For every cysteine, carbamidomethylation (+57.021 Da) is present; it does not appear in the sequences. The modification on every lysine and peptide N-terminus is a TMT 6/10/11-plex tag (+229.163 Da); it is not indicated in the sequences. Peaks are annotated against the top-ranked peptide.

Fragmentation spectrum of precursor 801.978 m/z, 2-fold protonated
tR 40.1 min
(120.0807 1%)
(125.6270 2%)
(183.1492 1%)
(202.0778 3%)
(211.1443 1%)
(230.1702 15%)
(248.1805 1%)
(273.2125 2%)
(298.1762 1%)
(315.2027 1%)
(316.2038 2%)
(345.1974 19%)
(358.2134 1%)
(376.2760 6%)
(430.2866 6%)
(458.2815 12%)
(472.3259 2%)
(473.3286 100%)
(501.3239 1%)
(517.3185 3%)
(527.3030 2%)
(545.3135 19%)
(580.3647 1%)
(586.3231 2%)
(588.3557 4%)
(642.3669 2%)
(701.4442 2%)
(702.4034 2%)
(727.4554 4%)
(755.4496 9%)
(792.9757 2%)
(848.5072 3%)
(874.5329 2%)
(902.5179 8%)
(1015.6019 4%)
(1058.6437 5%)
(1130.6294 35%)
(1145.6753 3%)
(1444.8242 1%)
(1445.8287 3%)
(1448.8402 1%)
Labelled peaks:
* 376.2760 = y1 +K
* 473.3286 = y2 +P
* 588.3557 = y3 +D
* 701.4442 = y4 +L
* 848.5072 = y5 +F
* 1058.6437 = y7 +PI
* 1145.6753 = y8 +S
* 345.1974 = b1 +D
* 458.2815 = b2 +I
* 545.3135 = b3 +S
* 642.3669 = b4 +P
* 755.4496 = b5 +I
* 902.5179 = b6 +F
* 1015.6019 = b7 +L
* 1130.6294 = b8 +D
* 527.3030 = b3-H2O
* 430.2866 = a2
* 517.3185 = a3
* 727.4554 = a5
* 792.9757 = p-H2O++
* 183.1492 = int. PI-CO
* 211.1443 = int. PI
* 298.1762 = int. ISP
* 358.2134 = int. PIF
* 586.3231 = int. PIFLD
* 120.0807 = imm(F)
* 230.1702 = cleaved tag
Candidates, best first:
1. DISPIFLDPK (confident, 99%)
Molecular formula: C70[13C]8H125N13[15N]2O20
Theoretical neutral mass: 1601.9434 Da
Explained intensity: 91%
Backbone bonds with an ion: 9 of 9
Protein match: Adenine phosphoribosyltransferase (apt, A0A5R9PY00)
Order not fixed by the main ion series: none

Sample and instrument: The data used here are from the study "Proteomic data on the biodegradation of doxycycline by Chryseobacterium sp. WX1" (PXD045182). The analysed material came from Chryseobacterium sp. P567. Sample details: strain: WX1; material: cells; time: 24 h; medium: doxycycline degradation medium. Proteins were cut into peptides with trypsin. The fragmentation method was HCD, and the measurements were made on Orbitrap Exploris 480.